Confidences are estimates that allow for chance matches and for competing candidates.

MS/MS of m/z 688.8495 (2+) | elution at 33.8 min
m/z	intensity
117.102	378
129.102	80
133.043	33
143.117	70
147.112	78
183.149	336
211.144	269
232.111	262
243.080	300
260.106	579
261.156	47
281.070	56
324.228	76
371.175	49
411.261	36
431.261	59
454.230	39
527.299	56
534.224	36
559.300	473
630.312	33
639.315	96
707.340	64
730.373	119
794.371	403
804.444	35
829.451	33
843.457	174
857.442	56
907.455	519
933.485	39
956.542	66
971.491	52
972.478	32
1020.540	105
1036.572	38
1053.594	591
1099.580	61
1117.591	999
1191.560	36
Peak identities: y(1)-H2O (129.102), imm(C(cam)) (133.043), y(1) (147.112), internal PI-CO (183.149), internal PI (211.144), a(2) (232.111), b(2) (260.106), y(2) (261.156), internal PII (324.228), internal C(+57.02)PI (371.175), internal PIIS (411.261), y(4) (431.261), y(8)^2 (454.230), y(10)-CH4SO^2 (527.299), y(10)^2 (559.300), y(11)-H2O^2 (630.312), y(11)^2 (639.315), y(6) (707.340), y(7)-CH4SO (730.373), y(7) (794.371), y(8)-CH4SO (843.457), y(8) (907.455), y(9)-CH4SO (956.542), y(9) (1020.540), y(10)-CH4SO (1053.594), y(10)-H2O (1099.580), y(10) (1117.591)
Assignment: VC(+57.02)PIISM(+15.99)EGLNK
ID confidence: 99%
Next best: none close
Chemical formula: C58H101N15O19S2 | Theoretical neutral mass: 1375.6840 Da | Matched intensity: 83% | Cleavages seen: 9 of 11 | Neutral mass: 1375.684 Da

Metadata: Biological source: Prevotella intermedia ATCC 25611 = DSM 20706. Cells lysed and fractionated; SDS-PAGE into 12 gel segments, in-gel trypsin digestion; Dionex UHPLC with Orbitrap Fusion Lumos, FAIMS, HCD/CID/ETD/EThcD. Sample details: strain: ATCC 25611. The proteins had been digested by trypsin. MS/MS acquired on Orbitrap Fusion Lumos.